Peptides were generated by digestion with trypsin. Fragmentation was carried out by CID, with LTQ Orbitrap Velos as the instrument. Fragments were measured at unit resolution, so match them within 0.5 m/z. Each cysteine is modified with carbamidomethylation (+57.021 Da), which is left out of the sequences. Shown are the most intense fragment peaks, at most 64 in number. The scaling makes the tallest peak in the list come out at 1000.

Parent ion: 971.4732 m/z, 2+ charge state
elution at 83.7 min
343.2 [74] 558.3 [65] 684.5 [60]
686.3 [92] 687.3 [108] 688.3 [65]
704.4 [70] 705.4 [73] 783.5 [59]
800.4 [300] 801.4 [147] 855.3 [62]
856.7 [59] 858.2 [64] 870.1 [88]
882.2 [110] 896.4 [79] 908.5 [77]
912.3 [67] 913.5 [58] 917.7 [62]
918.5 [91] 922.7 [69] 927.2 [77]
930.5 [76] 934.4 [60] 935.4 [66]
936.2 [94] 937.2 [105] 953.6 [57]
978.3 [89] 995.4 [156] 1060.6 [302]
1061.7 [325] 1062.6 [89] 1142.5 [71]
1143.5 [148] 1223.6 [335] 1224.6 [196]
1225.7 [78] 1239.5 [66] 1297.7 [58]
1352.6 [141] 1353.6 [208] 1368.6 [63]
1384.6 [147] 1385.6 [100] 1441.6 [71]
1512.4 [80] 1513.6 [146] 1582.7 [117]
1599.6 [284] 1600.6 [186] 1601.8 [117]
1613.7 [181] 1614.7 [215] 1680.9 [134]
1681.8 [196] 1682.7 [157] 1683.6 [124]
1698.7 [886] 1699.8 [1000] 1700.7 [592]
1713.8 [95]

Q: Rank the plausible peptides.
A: TQVTCEYLFNQGSAVPK
ID confidence: 0.99
Runners-up: -

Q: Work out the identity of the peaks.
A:
y3+ +VPK: 343.2
y6+ +GSA: 558.3
y7+ +Q: 686.3
y8+ +N: 800.4
y10+ +LF: 1060.6
y11+ +Y: 1223.6
y12+ +E: 1352.6
y14+ +TC: 1613.7
b7+: 882.2
b8+ +L: 995.4
b9+ +F: 1142.5
b11+ +NQ: 1384.6
b12+ +G: 1441.6
b14+ +SA: 1599.6
b15+ +V: 1698.7
y8-NH3+: 783.5
y9-NH3+: 930.5
b8-NH3+: 978.3
b10-NH3+: 1239.5
b14-NH3+: 1582.7
b15-H2O+: 1680.9
b15-NH3+: 1681.8
y8+ M+1: 801.4
y11+ M+1: 1224.6
b11+ M+1: 1385.6
b14+ M+1: 1600.6
y14+ M+1: 1614.7
b15-NH3+ M+1: 1682.7
b15+ M+1: 1699.8

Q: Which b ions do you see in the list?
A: b7, b8, b9, b11, b12, b14 and b15.

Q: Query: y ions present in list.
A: y3, y6, y7, y8, y10, y11, y12 and y14.

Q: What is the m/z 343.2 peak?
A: m/z 343.2 is identified as y3+, representing the last 3 residues (VPK), charge 1+.

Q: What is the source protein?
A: S-adenosylmethionine synthase (Sams, P40320), residues 193 to 209; the same sequence is also encoded elsewhere (other genes: 2).